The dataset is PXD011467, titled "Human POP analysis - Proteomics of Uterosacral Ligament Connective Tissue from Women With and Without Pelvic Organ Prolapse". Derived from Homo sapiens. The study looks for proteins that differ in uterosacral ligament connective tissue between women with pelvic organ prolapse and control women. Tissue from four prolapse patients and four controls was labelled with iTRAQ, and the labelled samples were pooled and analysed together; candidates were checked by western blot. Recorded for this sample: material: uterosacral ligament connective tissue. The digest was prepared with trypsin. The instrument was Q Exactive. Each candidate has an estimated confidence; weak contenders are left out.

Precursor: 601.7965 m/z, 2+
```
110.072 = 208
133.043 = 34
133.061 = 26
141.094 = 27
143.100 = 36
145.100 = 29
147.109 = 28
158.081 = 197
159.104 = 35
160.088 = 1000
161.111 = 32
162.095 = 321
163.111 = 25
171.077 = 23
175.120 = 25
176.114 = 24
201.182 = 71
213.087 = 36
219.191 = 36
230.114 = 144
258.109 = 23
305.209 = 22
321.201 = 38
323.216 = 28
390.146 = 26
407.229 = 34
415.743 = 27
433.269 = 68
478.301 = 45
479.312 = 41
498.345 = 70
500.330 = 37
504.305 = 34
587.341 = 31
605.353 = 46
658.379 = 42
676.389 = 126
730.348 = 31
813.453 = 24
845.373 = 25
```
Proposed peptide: (+304.21)-QATAHC(+57.02)PN - 99%
Modifications: an iTRAQ 8-plex tag on the N-terminus and carbamidomethylation on C6
Precursor mass error: -2.7 ppm
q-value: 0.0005
Protein: Tubulointerstitial nephritis antigen-like (TINAGL1, Q9GZM7)
Residues: 322-329
Observed mass: 1201.578 Da
Termini: one end was not made by the enzyme
What each peak is:
immonium H 110.072
immonium C(cam) 133.043
y1 133.061
y2-NH3 213.087
y2 230.114
tag ion 305.209
y3 390.146
b5++ 407.229
b1 433.269
b2 504.305
b3-H2O 587.341
b3 605.353
b4-H2O 658.379
b4 676.389
b5 813.453